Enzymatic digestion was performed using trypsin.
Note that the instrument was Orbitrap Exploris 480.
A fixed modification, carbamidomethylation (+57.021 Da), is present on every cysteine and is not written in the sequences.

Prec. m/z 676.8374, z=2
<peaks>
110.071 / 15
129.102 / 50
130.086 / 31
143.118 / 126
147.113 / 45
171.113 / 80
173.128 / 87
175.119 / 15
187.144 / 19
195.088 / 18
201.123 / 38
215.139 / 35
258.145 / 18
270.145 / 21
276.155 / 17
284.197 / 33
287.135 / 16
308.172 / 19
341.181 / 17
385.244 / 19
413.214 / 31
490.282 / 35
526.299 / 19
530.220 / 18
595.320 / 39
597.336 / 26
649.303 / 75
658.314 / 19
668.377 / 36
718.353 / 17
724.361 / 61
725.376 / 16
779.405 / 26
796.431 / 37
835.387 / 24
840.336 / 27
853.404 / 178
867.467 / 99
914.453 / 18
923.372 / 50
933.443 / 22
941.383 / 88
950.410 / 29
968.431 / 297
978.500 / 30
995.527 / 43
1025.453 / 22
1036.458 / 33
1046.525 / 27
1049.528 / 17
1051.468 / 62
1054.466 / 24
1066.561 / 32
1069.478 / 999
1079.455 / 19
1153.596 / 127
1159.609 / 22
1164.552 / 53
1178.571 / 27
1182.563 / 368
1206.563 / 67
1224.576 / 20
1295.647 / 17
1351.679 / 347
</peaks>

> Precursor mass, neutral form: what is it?
The expression (m/z − 1.00728) × 2 evaluates to 1351.660 Da.

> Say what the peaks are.
m/z 147.113: y1 +K
m/z 276.155: y2 +E
m/z 595.320: y4 +RY
m/z 724.361: y5 +E
m/z 853.404: y6 +E
m/z 968.431: y7 +D
m/z 1069.478: y8 +T
m/z 1182.563: y9 +I
m/z 1295.647: y10 +L
m/z 171.113: b2 +GL
m/z 284.197: b3 +I
m/z 385.244: b4 +T
m/z 914.453: b8
m/z 1206.563: b10 +YE
m/z 129.102: y1-H2O
m/z 130.086: y1-NH3
m/z 258.145: y2-H2O
m/z 835.387: y6-H2O
m/z 1051.468: y8-H2O
m/z 1164.552: y9-H2O
m/z 143.118: a2
m/z 1178.571: a10
m/z 187.144: int IT-CO
m/z 215.139: int IT
m/z 530.220: int DEER

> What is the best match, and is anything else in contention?
GLITDEERYEK, 0.99
Likely also present: SISAQAQAALHEK/2 at m/z 677.36, with b2 201.123, y3 413.214, y4 526.299, y5 597.336, y6 668.377, y7 796.431, y8 867.467, y9 995.527, y10 1066.561, y11 1153.596